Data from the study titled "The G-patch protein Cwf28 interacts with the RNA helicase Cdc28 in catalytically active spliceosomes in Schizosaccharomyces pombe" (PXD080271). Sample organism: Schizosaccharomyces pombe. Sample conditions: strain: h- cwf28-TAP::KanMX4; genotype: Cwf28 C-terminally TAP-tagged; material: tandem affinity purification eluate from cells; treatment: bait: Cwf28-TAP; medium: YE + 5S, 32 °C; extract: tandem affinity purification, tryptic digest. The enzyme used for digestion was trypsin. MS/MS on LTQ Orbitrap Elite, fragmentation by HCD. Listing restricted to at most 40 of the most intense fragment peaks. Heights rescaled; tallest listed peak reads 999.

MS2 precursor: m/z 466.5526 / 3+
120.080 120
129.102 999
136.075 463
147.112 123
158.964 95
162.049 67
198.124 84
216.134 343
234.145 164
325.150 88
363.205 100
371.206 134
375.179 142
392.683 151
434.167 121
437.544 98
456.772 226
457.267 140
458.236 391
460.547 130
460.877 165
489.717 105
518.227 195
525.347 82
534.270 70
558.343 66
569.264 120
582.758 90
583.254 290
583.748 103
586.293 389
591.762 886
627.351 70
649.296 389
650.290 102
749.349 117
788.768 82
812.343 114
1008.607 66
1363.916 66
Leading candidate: SKFGNDYQSHSK
Estimated confidence: 99%
Modified residues: none; Calculated monoisotopic mass: 1396.6371 Da; Precursor mass error: -0.8 ppm; Share of listed intensity explained: 82%; Bonds covered: 11 of 11; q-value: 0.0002; Taxon: Schizosaccharomyces pombe; Neutral mass: 1396.636 Da; Order not shown by the fragments: none
Peaks accounted for: immonium F (120.08), y1-H2O (129.10), immonium Y (136.08), y1 (147.11), b2-H2O (198.12), b2 (216.13), y2 (234.15), b6²⁺ (325.15), b3 (363.21), y3 (371.21), y6²⁺ (375.18), FGND internal (434.17), y11³⁺ (437.54), y4 (458.24), precursor-H2O³⁺ (460.55), precursor-NH3³⁺ (460.88), y8²⁺ (489.72), y9²⁺ (518.23), b5 (534.27), y5-NH3 (569.26), b10²⁺ (582.76), y10-NH3²⁺ (583.25), y5 (586.29), y10²⁺ (591.76), b6 (649.30), y6 (749.35)